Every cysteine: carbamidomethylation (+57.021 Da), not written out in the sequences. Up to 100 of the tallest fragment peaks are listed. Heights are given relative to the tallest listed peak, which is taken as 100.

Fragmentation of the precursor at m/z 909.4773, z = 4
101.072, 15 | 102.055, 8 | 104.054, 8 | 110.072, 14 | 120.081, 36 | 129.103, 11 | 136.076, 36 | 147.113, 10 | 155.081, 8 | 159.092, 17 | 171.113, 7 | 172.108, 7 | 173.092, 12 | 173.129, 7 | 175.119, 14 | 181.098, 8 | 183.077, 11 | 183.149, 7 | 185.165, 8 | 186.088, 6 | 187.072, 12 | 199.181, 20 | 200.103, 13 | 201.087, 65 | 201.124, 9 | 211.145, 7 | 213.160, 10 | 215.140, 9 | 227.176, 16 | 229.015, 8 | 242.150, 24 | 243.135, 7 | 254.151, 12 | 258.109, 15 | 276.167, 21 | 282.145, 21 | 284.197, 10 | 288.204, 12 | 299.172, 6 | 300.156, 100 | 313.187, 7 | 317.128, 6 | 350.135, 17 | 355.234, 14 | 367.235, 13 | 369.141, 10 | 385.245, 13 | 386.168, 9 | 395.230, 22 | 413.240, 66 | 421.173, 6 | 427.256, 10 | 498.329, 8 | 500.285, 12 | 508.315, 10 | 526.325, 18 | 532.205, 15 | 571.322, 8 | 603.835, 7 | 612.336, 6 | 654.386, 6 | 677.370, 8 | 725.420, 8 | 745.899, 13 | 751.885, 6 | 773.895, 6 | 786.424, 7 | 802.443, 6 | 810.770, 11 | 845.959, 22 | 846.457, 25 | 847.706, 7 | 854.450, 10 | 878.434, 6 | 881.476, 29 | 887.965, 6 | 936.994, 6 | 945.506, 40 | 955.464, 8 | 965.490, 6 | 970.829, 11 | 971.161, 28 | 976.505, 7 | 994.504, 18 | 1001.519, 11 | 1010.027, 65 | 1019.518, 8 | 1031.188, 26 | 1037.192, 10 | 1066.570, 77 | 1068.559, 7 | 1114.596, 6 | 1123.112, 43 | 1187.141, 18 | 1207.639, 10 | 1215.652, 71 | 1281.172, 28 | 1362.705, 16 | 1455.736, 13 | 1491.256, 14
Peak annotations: y1 +R 175.119; y2 +T 276.167; y10^2 603.835; y11^2 +F 677.370; y12^2 +H 745.899; y13^2 +L 802.443; y14^2 +S 845.959; y15^2 +A 881.476; y16^2 +Q 945.506; y17^2 +E 1010.027; y18^2 +L 1066.570; y19^2 +L 1123.112; y20^2 +Q 1187.141; y21^2 +G 1215.652; y21^3 810.770; y22^2 +M 1281.172; y22^3 854.450; y23^2 +Y 1362.705; y25^2 +GE 1455.736; y25^3 970.829; y26^2 +A 1491.256; y26^3 994.504; y27^3 +Q 1037.192; b2 +EA 201.087; b3 +V 300.156; b4 +L 413.240; b5 +I 526.325; b6 +Q 654.386; b7 +A 725.420; y16-NH3^2 936.994; y17-NH3^2 1001.519; y19-NH3^2 1114.596; b2-H2O 183.077; b3-H2O 282.145; b4-H2O 395.230; b5-H2O 508.315; a1 102.055; a2 173.092; a4 385.245; a5 498.329; internal AV 171.113; internal QA-CO 172.108; internal SL-CO 173.129; internal VL-CO 185.165; internal GQ 186.088; internal GE 187.072; internal LI-CO 199.181; internal QA 200.103; internal SL 201.124; internal VL 213.160; internal LE-CO 215.140; internal LI 227.176; internal IQ 242.150; internal LE 243.135; internal EQ 258.109; internal AVL 284.197; internal GQL 299.172; internal IQA 313.187; internal MGQ 317.128; internal GEY 350.135; internal LIQ 355.234; internal QAGE 386.168; internal AGEY 421.173; imm(Q) 101.072; imm(M) 104.054; imm(H) 110.072; imm(F) 120.081; imm(Y) 136.076; y14^2 isotope 846.457; y25^3 isotope 971.161
Leading candidate: EAVLIQAGEYMGQLLEQASLHFFVTARINETR
Reliability: very high
Other candidates: none close
Modified residues: none; Theoretical neutral mass: 3633.8614 Da; Precursor mass error: +5.2 ppm; Intensity explained: 83%

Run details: The sample material stems from Homo sapiens. Recorded for this sample: material: blood plasma. Digestion was done with trypsin. Fragmentation was carried out by HCD.